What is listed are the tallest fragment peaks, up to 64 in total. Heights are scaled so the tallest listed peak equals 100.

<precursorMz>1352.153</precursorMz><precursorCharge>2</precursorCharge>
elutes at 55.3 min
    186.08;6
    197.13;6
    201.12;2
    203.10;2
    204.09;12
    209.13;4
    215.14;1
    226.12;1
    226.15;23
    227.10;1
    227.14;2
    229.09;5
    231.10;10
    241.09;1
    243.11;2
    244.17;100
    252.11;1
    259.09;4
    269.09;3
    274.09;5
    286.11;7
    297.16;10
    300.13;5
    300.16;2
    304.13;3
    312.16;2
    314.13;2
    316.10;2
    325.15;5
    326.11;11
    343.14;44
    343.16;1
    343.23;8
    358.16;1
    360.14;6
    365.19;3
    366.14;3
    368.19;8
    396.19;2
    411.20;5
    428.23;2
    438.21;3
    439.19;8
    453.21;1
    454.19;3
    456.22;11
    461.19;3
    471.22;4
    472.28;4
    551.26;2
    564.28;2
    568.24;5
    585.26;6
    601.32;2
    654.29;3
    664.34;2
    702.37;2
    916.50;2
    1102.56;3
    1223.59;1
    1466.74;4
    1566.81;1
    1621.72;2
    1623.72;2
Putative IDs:
* [+43.0058]-AGNGLESYTMAVNHLADLTTEEVPK, probable, 85%
* something unlisted, outside chance, 15%
Mods: carbamylation on the N-terminus
Matched intensity: 75%
Bond coverage: 12 of 24
Precursor neutral mass: 2702.291 Da
Assignments: [(244.17, "y2"), (343.23, "y3"), (472.28, "y4"), (601.32, "y5"), (702.37, "y6"), (916.50, "y8"), (1102.56, "y10"), (1466.74, "y13"), (286.11, "b3"), (343.14, "b4"), (456.22, "b5"), (585.26, "b6"), (226.15, "y2-H2O"), (227.14, "y2-NH3"), (269.09, "b3-NH3"), (326.11, "b4-NH3"), (438.21, "b5-H2O"), (439.19, "b5-NH3"), (568.24, "b6-NH3"), (654.29, "b7-H2O"), (428.23, "a5"), (197.13, "int. VP"), (203.10, "int. TT"), (215.14, "int. LT"), (229.09, "int. GNG"), (231.10, "int. TE"), (252.11, "int. NH"), (259.09, "int. EE"), (300.16, "int. GLE"), (304.13, "int. TMA"), (358.16, "int. EEV"), (360.14, "int. TEE"), (365.19, "int. NHL"), (461.19, "int. TTEE")]

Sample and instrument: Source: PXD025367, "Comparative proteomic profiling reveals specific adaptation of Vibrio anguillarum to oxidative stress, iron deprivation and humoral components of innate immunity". Sample conditions: organism: Vibrio anguillarum. Proteins were cut into peptides with trypsin. Instrument: Q Exactive; fragmentation: HCD.